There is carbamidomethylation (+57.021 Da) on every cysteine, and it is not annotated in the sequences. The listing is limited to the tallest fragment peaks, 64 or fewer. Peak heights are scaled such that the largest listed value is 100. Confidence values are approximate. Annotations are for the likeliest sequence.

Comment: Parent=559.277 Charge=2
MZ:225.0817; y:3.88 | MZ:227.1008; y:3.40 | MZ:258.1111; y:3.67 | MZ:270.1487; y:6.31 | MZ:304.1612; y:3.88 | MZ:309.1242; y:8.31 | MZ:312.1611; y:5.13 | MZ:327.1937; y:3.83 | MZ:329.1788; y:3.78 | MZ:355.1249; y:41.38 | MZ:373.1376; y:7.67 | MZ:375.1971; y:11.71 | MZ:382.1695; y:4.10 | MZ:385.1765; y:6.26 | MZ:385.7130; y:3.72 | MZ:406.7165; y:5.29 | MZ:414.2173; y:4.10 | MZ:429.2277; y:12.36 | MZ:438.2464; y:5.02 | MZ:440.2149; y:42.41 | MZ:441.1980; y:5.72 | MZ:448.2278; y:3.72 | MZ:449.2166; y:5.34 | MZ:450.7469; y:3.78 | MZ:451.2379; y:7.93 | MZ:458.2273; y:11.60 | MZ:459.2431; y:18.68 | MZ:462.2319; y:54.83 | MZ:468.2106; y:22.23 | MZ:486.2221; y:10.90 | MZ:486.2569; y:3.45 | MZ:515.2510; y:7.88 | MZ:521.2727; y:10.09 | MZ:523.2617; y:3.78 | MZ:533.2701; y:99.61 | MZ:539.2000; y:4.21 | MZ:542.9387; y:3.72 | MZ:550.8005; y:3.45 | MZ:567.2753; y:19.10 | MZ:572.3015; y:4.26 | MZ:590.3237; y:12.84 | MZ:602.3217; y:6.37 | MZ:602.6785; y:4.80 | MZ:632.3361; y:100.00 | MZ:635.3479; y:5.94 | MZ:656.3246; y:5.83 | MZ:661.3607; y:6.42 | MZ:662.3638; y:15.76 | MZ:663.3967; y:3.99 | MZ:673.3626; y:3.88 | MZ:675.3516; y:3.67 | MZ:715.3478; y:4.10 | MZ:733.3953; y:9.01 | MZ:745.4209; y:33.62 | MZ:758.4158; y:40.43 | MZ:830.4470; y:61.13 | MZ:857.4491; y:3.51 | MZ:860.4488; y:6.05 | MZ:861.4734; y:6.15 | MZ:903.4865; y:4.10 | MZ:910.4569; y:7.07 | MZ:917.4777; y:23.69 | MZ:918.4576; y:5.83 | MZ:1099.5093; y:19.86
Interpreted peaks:
304.1612 y(2)
375.1971 y(3)
462.2319 y(4)
533.2701 y(5)
632.3361 y(6)
745.4209 y(7)
860.4488 y(8)
917.4777 y(9)
459.2431 y(9)++
258.1111 b(3)
373.1376 b(4)
486.2221 b(5)
656.3246 b(7)
515.2510 y(5)-H2O
355.1249 b(4)-H2O
468.2106 b(5)-H2O
567.2753 b(6)-H2O
458.2273 a(5)
What it could be:
1) EAGDIVASAER [99%]
Elemental formula: C45H76N14O19 | Calculated mass: 1116.5411 Da | Explained intensity: 55% | Species: Brucella abortus | Precursor neutral mass: 1116.539 Da | Residues whose order the peaks leave open: E1-A2, E10-R11

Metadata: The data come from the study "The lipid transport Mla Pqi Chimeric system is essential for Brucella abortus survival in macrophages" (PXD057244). The sample material stems from Brucella abortus. Sample details: material: cell lysate; extract: Strep-tag affinity pull-down of MpcA (MagStrep XT beads). The proteins underwent trypsin digestion. Tandem mass spectra were obtained on timsTOF Pro.